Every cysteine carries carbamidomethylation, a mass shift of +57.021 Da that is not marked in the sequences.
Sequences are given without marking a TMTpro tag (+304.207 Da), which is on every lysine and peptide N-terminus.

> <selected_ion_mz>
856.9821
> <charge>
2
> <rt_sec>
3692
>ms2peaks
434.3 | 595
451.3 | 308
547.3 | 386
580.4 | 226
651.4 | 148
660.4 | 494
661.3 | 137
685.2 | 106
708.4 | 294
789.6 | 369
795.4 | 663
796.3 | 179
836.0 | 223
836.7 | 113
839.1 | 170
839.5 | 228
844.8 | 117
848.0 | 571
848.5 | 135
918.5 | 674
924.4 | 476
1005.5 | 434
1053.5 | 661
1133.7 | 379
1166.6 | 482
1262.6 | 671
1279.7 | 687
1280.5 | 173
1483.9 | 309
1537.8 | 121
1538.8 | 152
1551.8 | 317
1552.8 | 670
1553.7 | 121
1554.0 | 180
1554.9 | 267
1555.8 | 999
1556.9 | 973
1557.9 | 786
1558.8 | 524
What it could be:
  ELLEESGAEK (99%)
Monoisotopic mass: 1711.9489 Da; Mass error: +0.4 ppm; Intensity explained: 58%; Bonds covered: 9 of 9; Taxon: Streptomyces formicae
Fragment matches: {"451.3": "y(1)", "580.4": "y(2)", "651.4": "y(3)", "708.4": "y(4)", "795.4": "y(5)", "924.4": "y(6)", "1053.5": "y(7)", "1166.6": "y(8)", "1279.7": "y(9)", "434.3": "b(1)", "547.3": "b(2)", "660.4": "b(3)", "789.6": "b(4)", "918.5": "b(5)", "1005.5": "b(6)", "1133.7": "b(8)", "1262.6": "b(9)", "848.0": "parent-H2O(2+)", "661.3": "b(3) M+1", "796.3": "y(5) M+1", "1280.5": "y(9) M+1"}

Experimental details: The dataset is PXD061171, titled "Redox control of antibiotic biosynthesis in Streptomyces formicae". This sample is of Streptomyces formicae origin. Sample details: material: whole-cell biomass; medium: SFM agar; time: 5 days growth. The enzyme used for digestion was trypsin. The fragmentation method was CID, and the measurements were made on Orbitrap Eclipse. Fragment masses are of low resolution, good to about 0.5 m/z.